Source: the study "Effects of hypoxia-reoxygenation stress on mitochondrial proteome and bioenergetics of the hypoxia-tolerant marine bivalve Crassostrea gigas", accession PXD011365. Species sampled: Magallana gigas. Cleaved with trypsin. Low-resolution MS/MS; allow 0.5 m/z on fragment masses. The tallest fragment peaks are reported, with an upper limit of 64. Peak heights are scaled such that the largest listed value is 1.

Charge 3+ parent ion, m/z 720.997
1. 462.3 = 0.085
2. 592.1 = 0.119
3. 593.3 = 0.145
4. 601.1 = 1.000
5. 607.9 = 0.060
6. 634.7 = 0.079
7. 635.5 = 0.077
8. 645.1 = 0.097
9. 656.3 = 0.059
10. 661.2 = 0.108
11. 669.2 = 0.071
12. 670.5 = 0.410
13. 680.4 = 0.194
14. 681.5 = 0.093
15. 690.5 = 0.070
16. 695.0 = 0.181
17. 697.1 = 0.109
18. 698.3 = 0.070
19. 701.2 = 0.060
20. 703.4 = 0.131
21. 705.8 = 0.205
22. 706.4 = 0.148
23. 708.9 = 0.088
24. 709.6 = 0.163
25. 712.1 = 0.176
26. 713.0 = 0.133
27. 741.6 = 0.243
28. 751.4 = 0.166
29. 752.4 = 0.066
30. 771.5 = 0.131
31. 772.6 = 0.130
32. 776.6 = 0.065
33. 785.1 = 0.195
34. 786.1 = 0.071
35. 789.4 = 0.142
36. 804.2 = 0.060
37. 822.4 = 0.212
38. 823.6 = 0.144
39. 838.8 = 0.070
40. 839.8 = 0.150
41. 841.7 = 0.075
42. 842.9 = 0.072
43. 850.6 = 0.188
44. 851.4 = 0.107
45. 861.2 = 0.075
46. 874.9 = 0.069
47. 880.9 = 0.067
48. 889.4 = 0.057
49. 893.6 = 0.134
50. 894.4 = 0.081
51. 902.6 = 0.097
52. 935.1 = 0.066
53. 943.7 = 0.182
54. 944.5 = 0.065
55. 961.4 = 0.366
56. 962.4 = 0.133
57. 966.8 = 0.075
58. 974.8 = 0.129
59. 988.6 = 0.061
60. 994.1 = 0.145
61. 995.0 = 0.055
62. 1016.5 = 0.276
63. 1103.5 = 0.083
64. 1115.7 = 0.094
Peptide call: RQEGEDDMPPLAAASMWTR
Probability: 99%
PTMs: none
Chemical formula: C90H141N27O31S2
Theoretical neutral mass: 2159.9728 Da
Intensity explained: 51%
Backbone bonds with an ion: 9 of 18
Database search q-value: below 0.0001
Species: Magallana gigas
Neutral mass: 2159.969 Da
Residues whose order the peaks leave open: R1-M8, P10-L11, T18-R19
Ions assigned: y(3) (462.3), y(4) (593.3), y(11)²⁺ (601.1), b(12)²⁺ (670.5), y(5) (680.4), y(5) 13C (681.5), b(13)²⁺ (705.8), b(14)²⁺ (741.6), y(6) (751.4), y(6) 13C (752.4), b(15)²⁺ (785.1), y(7) (822.4), y(7) 13C (823.6), b(16)²⁺ (850.6), y(8) (893.6), y(8) 13C (894.4), b(17)²⁺ (943.7), b(8) (961.4), b(8) 13C (962.4), b(18)²⁺ or y(18)-H2O²⁺ (994.1), y(10) (1103.5)